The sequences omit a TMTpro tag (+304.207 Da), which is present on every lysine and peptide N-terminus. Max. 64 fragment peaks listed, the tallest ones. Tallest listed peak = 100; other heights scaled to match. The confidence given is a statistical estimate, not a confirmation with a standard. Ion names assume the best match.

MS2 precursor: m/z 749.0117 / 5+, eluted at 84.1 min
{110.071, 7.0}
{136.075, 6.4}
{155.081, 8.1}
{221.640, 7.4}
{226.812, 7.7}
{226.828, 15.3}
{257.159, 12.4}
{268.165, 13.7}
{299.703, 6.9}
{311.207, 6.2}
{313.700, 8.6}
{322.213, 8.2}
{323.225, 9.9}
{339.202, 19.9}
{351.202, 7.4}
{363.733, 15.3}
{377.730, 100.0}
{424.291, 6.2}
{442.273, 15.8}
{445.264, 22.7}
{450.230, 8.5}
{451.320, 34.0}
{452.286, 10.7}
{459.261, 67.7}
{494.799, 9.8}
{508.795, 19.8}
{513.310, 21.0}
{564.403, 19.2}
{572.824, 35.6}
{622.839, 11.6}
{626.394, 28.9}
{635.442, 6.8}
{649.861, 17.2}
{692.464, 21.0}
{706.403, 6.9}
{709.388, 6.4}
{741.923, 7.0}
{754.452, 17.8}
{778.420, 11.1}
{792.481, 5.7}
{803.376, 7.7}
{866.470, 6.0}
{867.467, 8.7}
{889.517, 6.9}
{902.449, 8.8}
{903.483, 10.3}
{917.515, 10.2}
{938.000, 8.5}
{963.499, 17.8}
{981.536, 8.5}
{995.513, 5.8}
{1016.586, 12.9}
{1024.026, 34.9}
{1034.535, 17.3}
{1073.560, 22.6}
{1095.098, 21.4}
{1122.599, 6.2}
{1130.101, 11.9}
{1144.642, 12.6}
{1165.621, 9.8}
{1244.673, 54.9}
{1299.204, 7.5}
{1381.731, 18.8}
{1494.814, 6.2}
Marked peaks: {"110.071": "H immonium", "136.075": "Y immonium", "155.081": "int(PG)", "221.640": "b1^2", "257.159": "b2^2", "268.165": "int(PGL)", "313.700": "b3^2", "339.202": "int(PGLA)", "377.730": "b4^2", "442.273": "b1", "452.286": "int(PGLAL)", "459.261": "b5^2", "508.795": "b6^2", "513.310": "b2", "572.824": "b7^2", "622.839": "y12^2", "626.394": "b3", "649.861": "b9^2", "706.403": "b10^2", "741.923": "b11^2", "754.452": "b4", "778.420": "y7", "866.470": "y26^3", "889.517": "a5", "917.515": "b5", "938.000": "y18^2", "963.499": "y9", "995.513": "y19^2", "1016.586": "b6", "1024.026": "y20^2", "1034.535": "y10", "1073.560": "y21^2", "1130.101": "y22^2", "1144.642": "b7", "1165.621": "y23^2", "1244.673": "y12", "1299.204": "y26^2", "1381.731": "y13", "1494.814": "y14"}
Putative IDs:
#1 HALQYVQPGLALVGDAAHTIHPLAGQGVNLGYR: 99%
Modifications: only the fixed ones
Precursor error: -0.4 ppm
Matched intensity: 71%
Cleavages seen: 20 of 32
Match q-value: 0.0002
Residues whose order the peaks leave open: P8-G9, A16-T19, P22-L23, G25-Q26, G27-R33

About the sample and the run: The peptides result from digestion with trypsin. Data were collected on Orbitrap Fusion Lumos.